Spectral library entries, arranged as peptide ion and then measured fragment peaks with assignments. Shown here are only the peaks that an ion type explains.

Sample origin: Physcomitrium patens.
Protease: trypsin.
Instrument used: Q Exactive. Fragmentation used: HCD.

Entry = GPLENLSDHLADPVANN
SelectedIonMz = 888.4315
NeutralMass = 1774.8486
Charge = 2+
#MZ	abundance	ion
127.087	213	a2
133.061	555	y1
155.081	494	b2
169.134	515	int. PV-CO
186.087	578	int. AN
197.129	207	int. PV
229.094	124	y2-H2O
230.077	423	y2-NH3
240.169	122	a3
247.104	532	y2
268.165	399	b3
301.115	232	y3-NH3
312.156	187	int. DPV
318.141	333	y3
382.211	134	int. PVAN
383.193	254	int. ADPV
397.207	186	b4
497.235	223	y5-NH3
514.262	456	y5
631.804	302	b12 2+
963.452	131	b9
1147.567	303	b11
1244.595	138	b12-H2O
1245.577	210	b12-NH3
1262.603	999	b12
1441.703	141	b14-NH3
Confidence in the match: 99%